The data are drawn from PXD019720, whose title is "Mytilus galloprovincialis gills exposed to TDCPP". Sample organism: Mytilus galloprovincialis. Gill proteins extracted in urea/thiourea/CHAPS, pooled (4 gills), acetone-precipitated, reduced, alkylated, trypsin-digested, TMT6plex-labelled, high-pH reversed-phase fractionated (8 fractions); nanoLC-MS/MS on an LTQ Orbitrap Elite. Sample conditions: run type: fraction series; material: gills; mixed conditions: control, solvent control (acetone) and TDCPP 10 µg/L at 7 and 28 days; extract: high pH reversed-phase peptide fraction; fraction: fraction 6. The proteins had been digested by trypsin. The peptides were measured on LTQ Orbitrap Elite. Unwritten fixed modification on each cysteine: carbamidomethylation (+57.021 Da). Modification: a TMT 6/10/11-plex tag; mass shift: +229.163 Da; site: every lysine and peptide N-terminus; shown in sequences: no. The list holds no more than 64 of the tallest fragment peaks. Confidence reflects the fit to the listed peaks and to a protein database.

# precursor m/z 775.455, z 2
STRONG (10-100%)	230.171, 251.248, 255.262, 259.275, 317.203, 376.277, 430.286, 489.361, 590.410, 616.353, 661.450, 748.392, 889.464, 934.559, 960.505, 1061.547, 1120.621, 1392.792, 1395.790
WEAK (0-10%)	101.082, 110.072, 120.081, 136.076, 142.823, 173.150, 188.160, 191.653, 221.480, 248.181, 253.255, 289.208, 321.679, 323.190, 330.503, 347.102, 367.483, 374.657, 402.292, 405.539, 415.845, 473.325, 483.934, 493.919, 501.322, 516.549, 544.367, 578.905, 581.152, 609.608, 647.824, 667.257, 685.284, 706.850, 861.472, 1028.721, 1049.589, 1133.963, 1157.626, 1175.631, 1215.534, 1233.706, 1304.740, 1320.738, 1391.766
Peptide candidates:
- SIADCIATLK, almost certain
Calculated mass: 1548.8951 Da
Matched intensity: 43%
Bonds covered: 8 of 9
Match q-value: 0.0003
Measured neutral mass: 1548.895 Da
Order not fixed by the main ion series: C5-I6
Peak identities: 376.277 -> y1, 489.361 -> y2, 590.410 -> y3, 661.450 -> y4, 934.559 -> y6, 1049.589 -> y7, 1120.621 -> y8, 1233.706 -> y9, 317.203 -> b1, 430.286 -> b2, 501.322 -> b3, 616.353 -> b4, 889.464 -> b6, 960.505 -> b7, 1061.547 -> b8, 289.208 -> a1, 402.292 -> a2, 473.325 -> a3, 861.472 -> a6, 347.102 -> ADC internal, 230.171 -> whole tag